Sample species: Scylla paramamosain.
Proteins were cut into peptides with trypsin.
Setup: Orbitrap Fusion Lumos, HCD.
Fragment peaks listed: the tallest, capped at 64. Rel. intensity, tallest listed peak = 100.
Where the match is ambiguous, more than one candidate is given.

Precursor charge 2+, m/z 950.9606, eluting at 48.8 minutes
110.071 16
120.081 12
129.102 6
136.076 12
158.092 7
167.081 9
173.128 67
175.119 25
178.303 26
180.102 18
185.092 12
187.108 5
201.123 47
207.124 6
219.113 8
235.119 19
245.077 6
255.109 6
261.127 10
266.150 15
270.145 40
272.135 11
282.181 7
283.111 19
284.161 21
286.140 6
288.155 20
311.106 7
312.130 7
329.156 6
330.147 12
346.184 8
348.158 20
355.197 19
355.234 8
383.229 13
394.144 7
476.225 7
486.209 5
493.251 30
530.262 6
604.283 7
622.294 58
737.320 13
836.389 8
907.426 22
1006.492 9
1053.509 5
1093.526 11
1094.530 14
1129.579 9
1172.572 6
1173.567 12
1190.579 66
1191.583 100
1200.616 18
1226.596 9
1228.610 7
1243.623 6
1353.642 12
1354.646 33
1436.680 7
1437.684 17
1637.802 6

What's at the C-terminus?
R, that is, arginine.

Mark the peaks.
| m/z | ion |
|---|---|
| 175.119 | y1 +R |
| 346.184 | y3 +GN |
| 493.251 | y4 +F |
| 622.294 | y5 +E |
| 737.320 | y6 +D |
| 836.389 | y7 +V |
| 907.426 | y8 +A |
| 1006.492 | y9 +V |
| 1093.526 | y10 +S |
| 1190.579 | y11 +P |
| 1353.642 | y12 +Y |
| 201.123 | b2 +TV |
| 288.155 | b3 +S |
| 158.092 | y1-NH3 |
| 272.135 | y2-NH3 |
| 329.156 | y3-NH3 |
| 476.225 | y4-NH3 |
| 604.283 | y5-H2O |
| 1172.572 | y11-H2O |
| 1436.680 | y13-CH4SO |
| 270.145 | b3-H2O |
| 383.229 | b4-H2O |
| 530.262 | b5-H2O |
| 173.128 | a2 |
| 167.081 | internal-PS-H2O |
| 185.092 | internal-PS |
| 187.108 | internal-VS |
| 245.077 | internal-DE |
| 261.127 | internal-LM[+15.9949] |
| 266.150 | internal-PSV-H2O |
| 283.111 | internal-M[+15.9949]Y-CO |
| 284.161 | internal-PSV |
| 286.140 | internal-AVD |
| 311.106 | internal-M[+15.9949]Y |
| 330.147 | internal-SLM[+15.9949]-H2O |
| 348.158 | internal-SLM[+15.9949] |
| 355.197 | internal-PSVA |
| 120.081 | immonium F |
| 136.076 | immonium Y |
| 1094.530 | y10 isotope |

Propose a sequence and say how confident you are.
1. TVSLM[+15.9949]YPSVAVDEFGNR, 99%